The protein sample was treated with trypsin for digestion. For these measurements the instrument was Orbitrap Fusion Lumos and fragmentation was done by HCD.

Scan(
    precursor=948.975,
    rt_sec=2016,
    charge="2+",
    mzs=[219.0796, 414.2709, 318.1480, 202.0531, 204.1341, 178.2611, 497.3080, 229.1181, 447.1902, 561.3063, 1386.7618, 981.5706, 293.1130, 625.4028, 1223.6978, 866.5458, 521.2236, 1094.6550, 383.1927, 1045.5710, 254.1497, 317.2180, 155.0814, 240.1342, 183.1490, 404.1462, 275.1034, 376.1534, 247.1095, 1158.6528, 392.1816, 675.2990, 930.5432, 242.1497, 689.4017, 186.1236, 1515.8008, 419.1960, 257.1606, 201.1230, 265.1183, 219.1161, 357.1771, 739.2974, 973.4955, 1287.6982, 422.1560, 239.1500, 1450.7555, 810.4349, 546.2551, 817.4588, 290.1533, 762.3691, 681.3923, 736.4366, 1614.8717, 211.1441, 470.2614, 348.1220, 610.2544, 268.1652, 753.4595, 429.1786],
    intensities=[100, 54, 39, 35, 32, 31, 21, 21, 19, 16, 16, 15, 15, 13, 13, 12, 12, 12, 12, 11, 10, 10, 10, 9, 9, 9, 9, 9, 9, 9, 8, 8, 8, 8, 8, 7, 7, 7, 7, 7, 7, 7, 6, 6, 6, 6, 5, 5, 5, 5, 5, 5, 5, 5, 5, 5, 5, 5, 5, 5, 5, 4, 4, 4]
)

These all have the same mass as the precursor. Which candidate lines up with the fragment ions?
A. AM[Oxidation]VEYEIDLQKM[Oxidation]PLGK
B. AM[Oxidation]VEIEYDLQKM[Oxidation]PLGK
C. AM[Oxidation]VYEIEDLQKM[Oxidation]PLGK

Select A (AM[Oxidation]VEYEIDLQKM[Oxidation]PLGK). Matches among the b and y ions: 16 for A, 12 for B and 12 for C.

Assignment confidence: 0.99
Fragment assignments: 219.08 -> b2 | 414.27 -> y4 | 318.15 -> b3 | 204.13 -> y2 | 497.31 -> y5-CH4SO | 229.12 -> int VE | 447.19 -> b4 | 561.31 -> y5 | 1386.76 -> y12-CH4SO | 981.57 -> y9-CH4SO | 293.11 -> int EY | 625.40 -> y6-CH4SO | 1223.70 -> y11-CH4SO | 866.55 -> y8-CH4SO | 521.22 -> int VEYE | 1094.66 -> y10-CH4SO | 383.19 -> b4-CH4SO | 1045.57 -> y9 | 254.15 -> b3-CH4SO | 317.22 -> y3 | 155.08 -> b2-CH4SO | 183.15 -> int PL-CO | 404.15 -> int EYE-H2O | 275.10 -> int EY-H2O | 376.15 -> int M[Oxidation]VE | 247.11 -> int M[Oxidation]V | 1158.65 -> y10 | 392.18 -> int VEY | 675.30 -> b6-CH4SO | 930.54 -> y8 | 242.15 -> int LQ | 689.40 -> y6 | 186.12 -> y2-H2O | 1515.80 -> y13-CH4SO | 419.20 -> a4 | 257.16 -> int QK | 201.12 -> int VE-CO | 265.12 -> int EY-CO | 219.12 -> int M[Oxidation]V-CO | 357.18 -> int DLQ | 739.30 -> b6 | 1287.70 -> y11 | 422.16 -> int EYE | 1450.76 -> y12 | 546.26 -> b5-CH4SO | 817.46 -> y7 | 290.15 -> a3 | 1614.87 -> y14-CH4SO | 211.14 -> int PL | 470.26 -> int IDLQ | 610.25 -> b5 | 268.17 -> int PLG | 753.46 -> y7-CH4SO | 429.18 -> b4-H2O